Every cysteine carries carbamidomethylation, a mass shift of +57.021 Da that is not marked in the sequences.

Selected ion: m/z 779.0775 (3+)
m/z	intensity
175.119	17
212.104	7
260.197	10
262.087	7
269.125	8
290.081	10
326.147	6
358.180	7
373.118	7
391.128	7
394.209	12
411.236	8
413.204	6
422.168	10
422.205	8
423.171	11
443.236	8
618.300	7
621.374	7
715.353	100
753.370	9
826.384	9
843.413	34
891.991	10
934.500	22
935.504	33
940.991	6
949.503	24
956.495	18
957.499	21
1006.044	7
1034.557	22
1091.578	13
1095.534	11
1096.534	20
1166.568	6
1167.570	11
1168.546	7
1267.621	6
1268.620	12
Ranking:
1. GPNGLDLNKLKNDIQPWQER [90%]
Modifications: none
Chemical formula: C102H163N31O32
Calculated monoisotopic mass: 2334.2080 Da
Error: +1.1 ppm
Bond coverage: 7 of 19
Protein: Photosystem II CP43 reaction center protein (psbC, P10898)
Taxon: Chlamydomonas reinhardtii
Measured neutral mass: 2334.211 Da
Peaks accounted for: 715.353 = y5; 843.413 = y6; 957.499 = y7 13C; 956.495 = y7; 175.119 = y1; 826.384 = y6-NH3; 422.205 = y6²⁺; 269.125 = b3; 618.300 = y4; 1168.546 = y9-NH3; 358.180 = y5²⁺; 212.104 = int. PN; 326.147 = b4; 413.204 = y6-H2O²⁺

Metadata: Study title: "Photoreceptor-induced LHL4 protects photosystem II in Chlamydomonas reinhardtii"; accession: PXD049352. The sample was taken from Chlamydomonas reinhardtii. The protein sample was treated with trypsin for digestion. Acquisition was done on Orbitrap Exploris 480.